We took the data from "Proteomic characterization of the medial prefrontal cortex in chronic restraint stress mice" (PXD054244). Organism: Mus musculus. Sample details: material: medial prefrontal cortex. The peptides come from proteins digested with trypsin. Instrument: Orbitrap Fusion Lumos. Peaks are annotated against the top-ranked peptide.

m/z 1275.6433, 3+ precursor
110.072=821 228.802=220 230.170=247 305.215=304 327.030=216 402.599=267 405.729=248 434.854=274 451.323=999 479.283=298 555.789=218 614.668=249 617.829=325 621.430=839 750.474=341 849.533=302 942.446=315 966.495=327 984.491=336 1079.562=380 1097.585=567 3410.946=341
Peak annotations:
y1 +K[TMTpro]	451.323
y3 +GL	621.430
y4 +E	750.474
y5 +V	849.533
b2 +[TMTpro]-SS	479.283
b7	984.491
b8 +L	1097.585
b9(2+) +H	617.829
b7-H2O	966.495
b8-H2O	1079.562
imm(H)	110.072
tag ion	305.215
Peptide: [TMTpro]-SSPSFSSLHYQDAGNYVC[Carbamidomethyl]ETALQEVEGLK[TMTpro] - 0.90
Mods: a TMTpro tag on the N-terminus, carbamidomethylation on C18 and a TMTpro tag on K29
Elemental formula: C155[13C]14H260N38[15N]4O56S
Calculated monoisotopic mass: 3823.8860 Da
Bond coverage: 8 of 28
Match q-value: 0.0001
Species: Mus musculus